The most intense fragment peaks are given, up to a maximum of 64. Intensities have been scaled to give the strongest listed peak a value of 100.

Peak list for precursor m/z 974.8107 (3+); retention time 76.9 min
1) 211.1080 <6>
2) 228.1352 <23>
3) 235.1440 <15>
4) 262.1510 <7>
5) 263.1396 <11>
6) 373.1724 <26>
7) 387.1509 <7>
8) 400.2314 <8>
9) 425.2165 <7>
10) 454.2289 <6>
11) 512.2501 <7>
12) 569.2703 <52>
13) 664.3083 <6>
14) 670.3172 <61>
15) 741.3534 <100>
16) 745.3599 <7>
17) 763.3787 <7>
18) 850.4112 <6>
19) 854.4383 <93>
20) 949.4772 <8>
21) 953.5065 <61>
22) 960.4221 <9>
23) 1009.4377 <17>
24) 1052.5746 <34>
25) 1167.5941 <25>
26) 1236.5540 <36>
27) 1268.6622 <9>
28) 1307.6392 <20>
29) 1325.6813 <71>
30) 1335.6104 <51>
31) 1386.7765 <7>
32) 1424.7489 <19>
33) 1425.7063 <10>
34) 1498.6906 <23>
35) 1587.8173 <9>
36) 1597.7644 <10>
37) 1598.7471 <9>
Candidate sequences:
1. LNPDHSVSVGDDVYVGTDVVLATGSYSR [almost certain, 99%]
Formula: C126H196N34O46; Monoisotopic mass: 2921.4043 Da; Explained intensity: 90%; Residues the ladder does not order: L1-N2, P3-S6, G10-D12, S27-R28
Peak assignments:
* 741.3534 = y7
* 854.4383 = y8
* 1325.6813 = y13
* 953.5065 = y9
* 670.3172 = y6
* 569.2703 = y5
* 1335.6104 = b13
* 1236.5540 = b12
* 1052.5746 = y10
* 373.1724 = int(VGTD)
* 1167.5941 = y11
* 228.1352 = b2
* 1498.6906 = b14
* 1424.7489 = y14
* 235.1440 = int(VY-CO)
* 263.1396 = int(VY)
* 1597.7644 = b15
* 1268.6622 = y12
* 1587.8173 = y15
* 949.4772 = b9
* 262.1510 = y2
* 512.2501 = y4
* 763.3787 = b7
* 425.2165 = y3
* 745.3599 = b7-H2O
* 387.1509 = int(VGDD)
* 850.4112 = b8
* 211.1080 = b2-NH3
* 664.3083 = b6

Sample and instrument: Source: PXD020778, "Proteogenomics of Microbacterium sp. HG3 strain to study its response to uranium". This one is from Microbacterium sp. Sample details: strain: HG3. Proteins were digested with trypsin. These spectra were measured on Q Exactive HF.